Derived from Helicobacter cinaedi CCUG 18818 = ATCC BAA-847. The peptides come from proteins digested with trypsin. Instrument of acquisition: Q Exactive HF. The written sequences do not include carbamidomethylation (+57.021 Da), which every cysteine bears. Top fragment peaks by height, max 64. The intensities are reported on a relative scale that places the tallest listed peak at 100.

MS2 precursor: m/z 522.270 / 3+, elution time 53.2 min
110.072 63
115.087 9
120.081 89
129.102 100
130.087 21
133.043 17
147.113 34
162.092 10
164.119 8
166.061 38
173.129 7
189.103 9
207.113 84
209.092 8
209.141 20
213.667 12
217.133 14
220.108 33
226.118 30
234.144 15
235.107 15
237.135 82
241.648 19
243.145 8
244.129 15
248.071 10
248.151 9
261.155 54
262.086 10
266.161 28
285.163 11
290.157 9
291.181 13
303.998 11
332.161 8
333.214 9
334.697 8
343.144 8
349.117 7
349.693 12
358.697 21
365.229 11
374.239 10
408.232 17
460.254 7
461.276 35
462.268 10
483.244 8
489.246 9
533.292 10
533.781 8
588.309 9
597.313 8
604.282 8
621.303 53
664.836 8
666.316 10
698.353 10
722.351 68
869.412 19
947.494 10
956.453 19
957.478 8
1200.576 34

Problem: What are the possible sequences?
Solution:
1) VHKPFSFTCSLNK: confident

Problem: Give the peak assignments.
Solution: y1 at 147.113, y2 at 261.155, y3 at 374.239, y4 at 461.276, y5 at 621.303, y6 at 722.351, y7 at 869.412, y8 at 956.453, y10 at 1200.576, y11^2+ at 664.836, y12^3+ at 489.246, b2 at 237.135, b3 at 365.229, y1-H2O at 129.102, y1-NH3 at 130.087, y2-H2O at 243.145, y2-NH3 at 244.129, y5-NH3 at 604.282, a2 at 209.141, internal FS-CO at 207.113, internal FS at 235.107, internal CS at 248.071, internal TC at 262.086, internal HK at 266.161, internal PFS at 332.161, internal TCS at 349.117, internal KPFS at 460.254, Imm-H at 110.072, Imm-F at 120.081, Imm-C(cam) at 133.043